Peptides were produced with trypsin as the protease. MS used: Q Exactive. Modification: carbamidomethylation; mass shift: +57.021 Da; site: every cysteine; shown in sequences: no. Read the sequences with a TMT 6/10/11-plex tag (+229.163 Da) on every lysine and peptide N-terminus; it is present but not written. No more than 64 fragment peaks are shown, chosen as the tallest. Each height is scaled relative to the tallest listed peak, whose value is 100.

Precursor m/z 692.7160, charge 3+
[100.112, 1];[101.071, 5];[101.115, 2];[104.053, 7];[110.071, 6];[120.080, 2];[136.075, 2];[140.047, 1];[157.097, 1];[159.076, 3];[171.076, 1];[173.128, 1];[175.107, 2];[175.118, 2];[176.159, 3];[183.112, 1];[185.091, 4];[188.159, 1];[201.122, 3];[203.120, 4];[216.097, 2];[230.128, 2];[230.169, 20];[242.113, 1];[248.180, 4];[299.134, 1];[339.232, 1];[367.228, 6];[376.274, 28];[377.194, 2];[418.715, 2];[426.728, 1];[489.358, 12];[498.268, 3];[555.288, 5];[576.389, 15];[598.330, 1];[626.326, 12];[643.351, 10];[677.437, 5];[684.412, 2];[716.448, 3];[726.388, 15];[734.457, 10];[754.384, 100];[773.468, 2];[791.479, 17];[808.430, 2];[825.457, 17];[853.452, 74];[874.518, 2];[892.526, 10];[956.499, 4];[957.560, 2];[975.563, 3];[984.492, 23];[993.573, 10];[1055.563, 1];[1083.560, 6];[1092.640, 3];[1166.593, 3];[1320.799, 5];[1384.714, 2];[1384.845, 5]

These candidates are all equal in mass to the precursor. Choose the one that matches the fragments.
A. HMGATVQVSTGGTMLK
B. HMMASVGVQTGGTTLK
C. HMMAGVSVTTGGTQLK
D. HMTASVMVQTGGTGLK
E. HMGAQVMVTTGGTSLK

E = HMGAQVMVTTGGTSLK. b and y ion matches: 6 for A, 4 for B, 4 for C, 4 for D and 17 for E.

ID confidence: confident, 99%
Fragment assignments:
- 754.384: b5+
- 853.452: b6+
- 376.274: y1+
- 984.492: b7+
- 230.169: cleaved tag
- 791.479: y6+
- 825.457: a6+
- 726.388: a5+
- 576.389: y3+
- 626.326: b4+
- 489.358: y2+
- 993.573: y8+
- 734.457: y5+
- 892.526: y7+
- 104.053: Imm-M
- 110.071: Imm-H
- 1083.560: b8+
- 367.228: b1+
- 677.437: y4+
- 555.288: b3+
- 101.071: Imm-Q
- 956.499: a7+
- 498.268: b2+
- 716.448: y5-H2O+
- 1166.593: b9-H2O+
- 201.122: int. VT
- 975.563: y8-H2O+
- 159.076: int. TG
- 1092.640: y9+
- 773.468: y6-H2O+
- 418.715: b6-NH3++
- 874.518: y7-H2O+
- 216.097: int. TGG
- 598.330: a4+
- 173.128: int. VT-CO
- 183.112: int. VT-H2O
- 1055.563: a8+
- 339.232: a1+